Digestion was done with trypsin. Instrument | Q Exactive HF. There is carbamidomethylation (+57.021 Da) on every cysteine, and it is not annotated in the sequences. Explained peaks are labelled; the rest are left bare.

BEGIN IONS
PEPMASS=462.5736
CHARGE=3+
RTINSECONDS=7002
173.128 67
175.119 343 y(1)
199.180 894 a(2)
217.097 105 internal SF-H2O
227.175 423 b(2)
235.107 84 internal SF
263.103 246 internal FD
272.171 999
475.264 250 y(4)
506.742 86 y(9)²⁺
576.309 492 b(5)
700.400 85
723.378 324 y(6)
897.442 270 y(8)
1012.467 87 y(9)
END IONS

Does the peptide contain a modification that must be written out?
Negative.

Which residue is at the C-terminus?
Arginine, symbol R.

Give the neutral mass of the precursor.
Applying (m/z − 1.00728) × 3 yields 1384.699 Da.

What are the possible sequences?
{"LIFDSSFTGKDR": "confident"}

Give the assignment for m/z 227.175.
At m/z 227.175 the ion is b(2), which denotes the first 2 residues (LI), charge 1+.

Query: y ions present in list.
y1, y4, y6, y8 and y9.